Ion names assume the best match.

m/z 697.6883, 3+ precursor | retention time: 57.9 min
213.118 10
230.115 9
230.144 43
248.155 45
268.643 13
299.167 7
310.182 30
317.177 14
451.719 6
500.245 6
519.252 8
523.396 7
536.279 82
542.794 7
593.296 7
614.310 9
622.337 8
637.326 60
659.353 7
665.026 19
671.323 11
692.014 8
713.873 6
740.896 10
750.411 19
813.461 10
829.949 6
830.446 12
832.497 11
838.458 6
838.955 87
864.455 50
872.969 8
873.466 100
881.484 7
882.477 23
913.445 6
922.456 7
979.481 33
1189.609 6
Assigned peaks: 230.144 = b2-H2O; 248.155 = b2; 268.643 = y4++; 310.182 = y2; 317.177 = b3-H3PO4; 451.719 = b7++; 519.252 = y4-NH3; 536.279 = y4; 614.310 = b10++; 622.337 = b11-H3PO4++; 637.326 = y5; 665.026 = precursor-H3PO4+++; 671.323 = b11++; 692.014 = precursor-NH3+++; 740.896 = y12++; 750.411 = y6; 829.949 = y14-H2O++; 830.446 = y14-NH3++; 838.955 = y14++; 864.455 = y7; 873.466 = y15-H3PO4++; 913.445 = y15-H2O++; 922.456 = y15++; 979.481 = y8; 1189.609 = y10
First choice: DK[Label:2H(4)]S[Phospho]PVR[Label:13C(6)]EPIDNLTPEER[Label:13C(6)] [confident]
Theoretical neutral mass: 2090.0386 Da
Error: +2.1 ppm
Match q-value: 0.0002
From protein: RNA-binding protein 39 (RBM39, Q14498)
Organism: Homo sapiens
Measured neutral mass: 2090.043 Da

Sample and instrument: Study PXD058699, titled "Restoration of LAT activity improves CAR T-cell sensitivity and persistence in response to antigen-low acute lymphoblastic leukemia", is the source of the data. The sample comes from Homo sapiens. Sample details: strain: Jurkat (CD22BBz CAR clone) co-incubated with NALM6; material: cells; time: 15 min co-incubation; extract: phosphopeptides (TiO2 and Fe-NTA enrichment); fraction: high pH fraction 11. Digestion: trypsin. Instrument: Q Exactive HF-X; fragmentation: HCD.